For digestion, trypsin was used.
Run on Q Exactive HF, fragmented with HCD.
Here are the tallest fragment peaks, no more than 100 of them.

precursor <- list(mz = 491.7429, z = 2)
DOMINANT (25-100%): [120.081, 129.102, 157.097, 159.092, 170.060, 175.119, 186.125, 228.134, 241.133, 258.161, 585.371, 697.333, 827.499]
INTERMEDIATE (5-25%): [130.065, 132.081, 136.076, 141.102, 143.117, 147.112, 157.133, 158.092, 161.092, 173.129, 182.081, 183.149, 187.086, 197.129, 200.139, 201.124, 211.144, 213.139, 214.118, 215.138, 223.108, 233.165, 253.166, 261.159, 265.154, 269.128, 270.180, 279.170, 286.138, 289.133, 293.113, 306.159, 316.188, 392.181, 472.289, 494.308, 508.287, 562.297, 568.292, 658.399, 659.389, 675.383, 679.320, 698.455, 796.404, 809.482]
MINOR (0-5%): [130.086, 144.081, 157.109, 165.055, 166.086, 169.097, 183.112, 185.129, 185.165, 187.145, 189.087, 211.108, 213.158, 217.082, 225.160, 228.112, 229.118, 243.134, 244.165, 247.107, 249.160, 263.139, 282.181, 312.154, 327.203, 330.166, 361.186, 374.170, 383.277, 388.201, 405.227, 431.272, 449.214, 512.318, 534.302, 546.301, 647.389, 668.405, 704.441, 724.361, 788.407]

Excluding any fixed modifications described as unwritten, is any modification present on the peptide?
Nope.

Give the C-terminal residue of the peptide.
Arginine, symbol R.

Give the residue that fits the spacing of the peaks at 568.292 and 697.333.
gap=129.041; residue=glutamate (E); residue mass=129.043

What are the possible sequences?
WVEYVMR (prob. 99%)

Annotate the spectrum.
Imm-Y = 136.076, y1-H2O = 157.109, y1-NH3 = 158.092, Imm-W = 159.092, y1 = 175.119, a2 = 258.161, y2-NH3 = 289.133, y2 = 306.159, internal VEY-H2O = 374.170, y3-NH3 = 388.201, internal VEY = 392.181, y3 = 405.227, y4 = 568.292, y5-H2O = 679.320, y5 = 697.333, y6 = 796.404

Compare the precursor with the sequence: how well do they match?
The calculated value is m/z 491.7444, and the resulting error is -3.0 ppm.

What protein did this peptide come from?
UDP-glucuronosyltransferase 1A7 (Ugt1a7, Q6ZQM8), residues 459 to 465; the same sequence is also encoded elsewhere (other genes: 9).

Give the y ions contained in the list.
y1, y2, y3, y4, y5 and y6.

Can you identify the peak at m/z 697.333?
m/z 697.333 is labelled y5, which refers to the last 5 residues (EYVMR), charge 1+.